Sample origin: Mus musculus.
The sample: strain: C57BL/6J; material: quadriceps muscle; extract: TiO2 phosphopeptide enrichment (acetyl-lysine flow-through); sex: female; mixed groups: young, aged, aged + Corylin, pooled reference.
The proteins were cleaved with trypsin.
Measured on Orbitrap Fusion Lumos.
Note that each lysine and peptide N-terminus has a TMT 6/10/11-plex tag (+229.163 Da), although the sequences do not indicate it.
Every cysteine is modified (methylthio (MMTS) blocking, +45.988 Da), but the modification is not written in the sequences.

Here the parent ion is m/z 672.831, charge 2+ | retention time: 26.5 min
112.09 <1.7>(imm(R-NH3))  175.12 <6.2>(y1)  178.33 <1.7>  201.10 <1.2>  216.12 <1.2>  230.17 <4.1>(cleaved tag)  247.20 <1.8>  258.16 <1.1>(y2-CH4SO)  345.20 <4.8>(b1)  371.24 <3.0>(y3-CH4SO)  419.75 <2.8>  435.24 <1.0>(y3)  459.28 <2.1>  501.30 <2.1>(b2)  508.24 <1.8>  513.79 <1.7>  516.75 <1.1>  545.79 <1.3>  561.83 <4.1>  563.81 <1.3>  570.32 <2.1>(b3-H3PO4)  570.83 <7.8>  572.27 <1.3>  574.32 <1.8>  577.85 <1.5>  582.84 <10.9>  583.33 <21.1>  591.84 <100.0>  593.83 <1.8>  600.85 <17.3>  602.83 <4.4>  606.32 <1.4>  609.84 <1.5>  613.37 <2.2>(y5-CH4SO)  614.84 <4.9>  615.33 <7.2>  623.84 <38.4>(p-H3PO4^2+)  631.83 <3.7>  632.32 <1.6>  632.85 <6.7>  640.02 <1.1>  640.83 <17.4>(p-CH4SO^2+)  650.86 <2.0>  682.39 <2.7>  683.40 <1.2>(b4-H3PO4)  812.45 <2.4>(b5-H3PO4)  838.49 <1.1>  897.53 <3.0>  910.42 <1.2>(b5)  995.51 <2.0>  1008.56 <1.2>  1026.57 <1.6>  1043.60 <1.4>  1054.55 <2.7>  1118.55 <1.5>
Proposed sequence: DRS[Phospho]LEIM[Oxidation]R (high)
Chemical formula: C49[13C]4H95N15[15N]O20PS
Theoretical neutral mass: 1343.6471 Da
Backbone bonds with an ion: 4 of 7
From protein: Secreted phosphoprotein 24 (Spp2, Q8K1I3)
Measured neutral mass: 1343.647 Da